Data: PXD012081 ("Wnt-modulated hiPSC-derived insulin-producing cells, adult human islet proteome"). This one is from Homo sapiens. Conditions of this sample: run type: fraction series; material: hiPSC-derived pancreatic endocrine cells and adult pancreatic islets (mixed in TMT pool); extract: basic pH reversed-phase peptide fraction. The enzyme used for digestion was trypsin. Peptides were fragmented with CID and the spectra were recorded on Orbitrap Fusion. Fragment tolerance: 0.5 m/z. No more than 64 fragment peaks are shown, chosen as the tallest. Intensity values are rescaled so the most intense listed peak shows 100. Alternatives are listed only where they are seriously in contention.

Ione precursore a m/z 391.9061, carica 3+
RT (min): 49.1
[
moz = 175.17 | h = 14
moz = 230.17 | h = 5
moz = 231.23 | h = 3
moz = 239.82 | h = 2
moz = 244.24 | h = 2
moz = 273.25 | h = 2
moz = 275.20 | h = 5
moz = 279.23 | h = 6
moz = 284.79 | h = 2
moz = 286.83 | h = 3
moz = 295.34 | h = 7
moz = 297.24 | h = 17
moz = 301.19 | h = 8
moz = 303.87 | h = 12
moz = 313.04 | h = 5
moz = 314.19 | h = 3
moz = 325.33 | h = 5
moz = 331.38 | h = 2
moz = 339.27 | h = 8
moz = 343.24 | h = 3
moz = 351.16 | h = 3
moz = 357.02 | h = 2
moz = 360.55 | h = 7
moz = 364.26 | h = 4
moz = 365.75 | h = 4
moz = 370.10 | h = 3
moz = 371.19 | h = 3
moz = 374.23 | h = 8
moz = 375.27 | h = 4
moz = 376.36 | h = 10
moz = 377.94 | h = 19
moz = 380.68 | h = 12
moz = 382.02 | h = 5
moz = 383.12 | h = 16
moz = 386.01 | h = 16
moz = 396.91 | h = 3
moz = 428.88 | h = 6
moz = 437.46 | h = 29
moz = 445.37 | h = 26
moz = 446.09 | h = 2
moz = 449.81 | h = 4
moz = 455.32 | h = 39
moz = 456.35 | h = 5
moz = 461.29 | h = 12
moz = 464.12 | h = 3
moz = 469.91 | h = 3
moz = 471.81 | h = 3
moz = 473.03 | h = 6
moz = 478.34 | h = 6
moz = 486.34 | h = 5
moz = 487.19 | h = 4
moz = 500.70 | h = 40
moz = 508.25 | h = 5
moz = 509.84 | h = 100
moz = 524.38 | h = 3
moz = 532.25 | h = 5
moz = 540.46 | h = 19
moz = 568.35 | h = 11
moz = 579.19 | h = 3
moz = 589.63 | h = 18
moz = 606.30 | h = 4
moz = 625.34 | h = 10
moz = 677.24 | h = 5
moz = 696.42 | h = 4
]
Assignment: (tmt)-APGLGAFRR
Conf.: near certain, 99%
Chemical formula: C50[13C]4H89N16[15N]O12; Bonds covered: 6 of 8; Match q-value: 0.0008; Taxon: Homo sapiens; Neutral mass: 1172.696 Da; Order not fixed by the main ion series: P2-G3, F7-R8
Peaks accounted for: y1 (175.17); y3 (478.34); y4++ (275.20); y5 (606.30); y5++ (303.87); y8++ (437.46); b1 (301.19); b3 (455.32); b4 (568.35); b5 (625.34); b6 (696.42); b8++ (500.70); y3-NH3 (461.29); a1 (273.25); precursor-H2O+++ (386.01); b3 iso1 (456.35)